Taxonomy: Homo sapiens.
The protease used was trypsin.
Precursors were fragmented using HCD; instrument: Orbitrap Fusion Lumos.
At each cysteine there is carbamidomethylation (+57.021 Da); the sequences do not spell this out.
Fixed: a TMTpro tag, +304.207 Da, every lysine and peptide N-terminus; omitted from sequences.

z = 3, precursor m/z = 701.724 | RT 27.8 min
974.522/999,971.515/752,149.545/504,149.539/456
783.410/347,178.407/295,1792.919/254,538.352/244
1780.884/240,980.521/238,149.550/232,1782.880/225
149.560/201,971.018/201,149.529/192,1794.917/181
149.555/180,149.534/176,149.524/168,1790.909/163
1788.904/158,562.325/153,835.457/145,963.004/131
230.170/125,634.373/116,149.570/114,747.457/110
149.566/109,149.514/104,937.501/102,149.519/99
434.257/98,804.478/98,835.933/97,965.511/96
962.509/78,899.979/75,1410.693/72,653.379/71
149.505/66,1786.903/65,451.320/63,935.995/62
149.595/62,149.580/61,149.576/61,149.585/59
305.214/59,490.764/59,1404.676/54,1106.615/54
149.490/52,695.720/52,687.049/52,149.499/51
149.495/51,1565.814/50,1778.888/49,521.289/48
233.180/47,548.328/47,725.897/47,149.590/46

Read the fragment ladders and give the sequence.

Precursor record: m/z 701.724 | charge 3+ | neutral mass 2102.150 Da.

Here is the y series, read from the C-terminus and starting from water plus a proton (19.018):
y1 451.320: +432.302 = K(+304.21)
y2 538.352: +87.032 = S
y3 653.379: +115.027 = D
y(n) 980.521: +327.142 = a gap (residues unknown)
Delta mass, final y ion to intact peptide (MH+): 1122.64 = a gap (residues unknown)

b ions read from the N-terminal end; the starting point is a proton (1.007):
b1 434.257: +433.250 = E with the terminal +304.21
b2 521.289: +87.032 = S
b3 634.373: +113.084 = L/I
b4 747.457: +113.084 = L/I
b5 804.478: +57.021 = G
b(n) 1565.814: +761.336 = a gap (residues unknown)
What is left from the last b ion to MH+ less water: 519.33 = a gap, perhaps K(+304.21) + S

Joining the ladders at b 804.478 and y 980.521: 319.17 = a gap, perhaps R + Y

Together the steps give ESLLG<319.17><327.142>DSK, with each open stretch written as its mass. L = Leu or Ile.

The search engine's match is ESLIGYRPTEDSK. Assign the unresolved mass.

- YR: calculated 319.164, observed 319.17
- PTE: calculated 327.143, observed 327.142
Total: 2102.150 Da calculated, 2102.150 Da from the precursor.

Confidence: 0.99
Annotated peaks: 305.214 (cleaved tag), 434.257 (b1), 451.320 (y1), 490.764 (y6++), 521.289 (b2), 538.352 (y2), 562.325 (b7++), 634.373 (b3), 653.379 (y3), 695.720 (precursor-H2O+++), 725.897 (b10++), 747.457 (b4), 783.410 (b11++), 804.478 (b5), 835.457 (y12++), 962.509 (y6-H2O), 980.521 (y6), 1106.615 (b7-NH3), 1565.814 (b11)